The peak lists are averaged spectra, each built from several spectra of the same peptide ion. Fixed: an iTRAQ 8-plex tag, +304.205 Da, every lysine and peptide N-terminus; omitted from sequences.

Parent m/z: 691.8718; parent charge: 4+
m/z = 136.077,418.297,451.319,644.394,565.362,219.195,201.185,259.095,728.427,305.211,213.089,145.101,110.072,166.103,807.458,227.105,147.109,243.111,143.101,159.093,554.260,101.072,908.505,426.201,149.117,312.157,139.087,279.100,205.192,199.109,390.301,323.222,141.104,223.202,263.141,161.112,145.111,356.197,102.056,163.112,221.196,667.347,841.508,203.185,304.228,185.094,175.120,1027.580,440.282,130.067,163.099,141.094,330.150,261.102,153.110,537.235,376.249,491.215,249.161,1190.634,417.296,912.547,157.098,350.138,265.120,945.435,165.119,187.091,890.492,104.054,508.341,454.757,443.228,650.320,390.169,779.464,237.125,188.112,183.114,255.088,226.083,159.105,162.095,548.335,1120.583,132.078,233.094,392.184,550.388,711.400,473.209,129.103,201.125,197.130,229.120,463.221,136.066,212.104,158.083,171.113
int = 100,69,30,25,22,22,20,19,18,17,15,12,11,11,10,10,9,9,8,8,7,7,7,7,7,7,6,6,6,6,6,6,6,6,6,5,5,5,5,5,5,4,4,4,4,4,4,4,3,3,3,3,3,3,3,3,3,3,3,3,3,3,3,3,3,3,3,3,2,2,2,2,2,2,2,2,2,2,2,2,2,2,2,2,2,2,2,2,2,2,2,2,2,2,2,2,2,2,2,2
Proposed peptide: LPEYTPDVNQLYDALYNK (very high, 99%)
Chemical formula: C113[13C]14H194N28[15N]2O38; Monoisotopic mass: 2763.4581 Da; Intensity explained: 61%; Bonds covered: 12 of 17; Source protein: Glycerophosphodiester phosphodiesterase, periplasmic (glpQ, P09394); Protein positions: 320-337; Species: Escherichia coli
Interpreted peaks: 451.319: y1 +K, 565.362: y2 +N, 728.427: y3 +Y, 841.508: y4 +L, 912.547: y5 +A, 1027.580: y6 +D, 1190.634: y7 +Y, 418.297: b1 +L, 644.394: b3 +PE, 807.458: b4 +Y, 908.505: b5 +T, 1120.583: b7 +PD, 548.335: y2-NH3, 711.400: y3-NH3, 890.492: b5-H2O, 390.301: a1, 779.464: a4, 171.113: int(TP-CO), 185.094: int(PD-CO), 199.109: int(TP), 213.089: int(PD), 227.105: int(PE), 237.125: int(YT-CO), 243.111: int(NQ), 265.120: int(YT), 279.100: int(YD), 312.157: int(PDV), 350.138: int(YDA), 356.197: int(NQL), 390.169: int(PEY), 392.184: int(LYD), 426.201: int(PDVN), 463.221: int(LYDA), 491.215: int(PEYT), 554.260: int(PDVNQ), 667.347: int(PDVNQL), 101.072: imm Q, 102.056: imm E, 136.077: imm Y, 305.211: cleaved tag

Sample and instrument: The sample originates from Escherichia coli. The method of fragmentation was HCD.